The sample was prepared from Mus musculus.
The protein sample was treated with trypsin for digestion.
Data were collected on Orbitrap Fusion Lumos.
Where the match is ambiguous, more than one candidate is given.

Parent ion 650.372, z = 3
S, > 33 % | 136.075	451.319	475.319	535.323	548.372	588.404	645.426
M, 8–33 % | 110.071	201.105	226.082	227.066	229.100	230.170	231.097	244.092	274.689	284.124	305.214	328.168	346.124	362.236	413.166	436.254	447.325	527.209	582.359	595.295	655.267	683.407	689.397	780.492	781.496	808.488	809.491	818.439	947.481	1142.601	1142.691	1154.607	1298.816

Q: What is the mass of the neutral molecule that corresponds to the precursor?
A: Subtract 1.00728 from the m/z and multiply the result by 3: 1948.094 Da.

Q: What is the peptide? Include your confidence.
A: [TMTpro]-MVPGEENQLVPK[TMTpro], 0.99

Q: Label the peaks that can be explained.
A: y2++ at 274.69 | PGE internal at 284.12 | intact tag at 305.21 | PGEE internal at 413.17 | b1 at 436.25 | y1 at 451.32 | PGEEN internal at 527.21 | b2 at 535.32 | y2 at 548.37 | PGEENQ internal at 655.27 | b4 at 689.40 | b5 at 818.44 | b6 at 947.48

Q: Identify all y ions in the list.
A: y1 and y2.

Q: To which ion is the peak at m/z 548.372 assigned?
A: That's y2 at m/z 548.372, in other words the last 2 residues (PK), charge 1+.